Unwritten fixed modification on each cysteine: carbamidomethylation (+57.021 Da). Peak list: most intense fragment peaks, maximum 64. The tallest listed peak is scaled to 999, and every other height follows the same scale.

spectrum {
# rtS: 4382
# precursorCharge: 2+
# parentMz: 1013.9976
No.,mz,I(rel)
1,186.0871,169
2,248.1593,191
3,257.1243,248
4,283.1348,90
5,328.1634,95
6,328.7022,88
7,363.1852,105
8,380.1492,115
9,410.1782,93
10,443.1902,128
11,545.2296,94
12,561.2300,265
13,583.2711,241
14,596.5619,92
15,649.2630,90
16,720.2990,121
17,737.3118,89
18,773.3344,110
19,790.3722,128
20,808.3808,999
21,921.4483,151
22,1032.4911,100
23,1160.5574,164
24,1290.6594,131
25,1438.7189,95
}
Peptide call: AANADFFIQQLPQGYDTK
Confidence: good
Modifications: none; Formula: C92H135N23O29; Theoretical neutral mass: 2025.9796 Da; Error: +0.5 ppm; Cleavages seen: 8 of 17; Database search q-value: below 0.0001; Source protein: ABC transporter, ATP-binding/permease protein (SP_1357, A0A0H2UQN6); Protein's organism: Streptococcus pneumoniae; Observed mass: 2025.981 Da
Peak identities: [(808.38, "y7"), (561.23, "int(PQGYD)"), (257.12, "b3"), (583.27, "y5"), (248.16, "y2"), (186.09, "int(AN)"), (1160.56, "y10-NH3"), (1290.66, "y11"), (443.19, "b5"), (790.37, "y7-H2O"), (720.30, "b7-NH3"), (363.19, "y3"), (1032.49, "y9-NH3"), (328.16, "b4"), (737.31, "b7")]

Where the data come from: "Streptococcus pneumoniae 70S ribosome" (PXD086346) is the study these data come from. organism=Streptococcus pneumoniae TIGR4. Sample conditions: strain: TIGR4; material: purified 70S ribosome; genotype: wild type; extract: in-gel trypsin digest, three gel slices. Proteolytic enzyme: trypsin. Spectra were acquired on Q Exactive HF.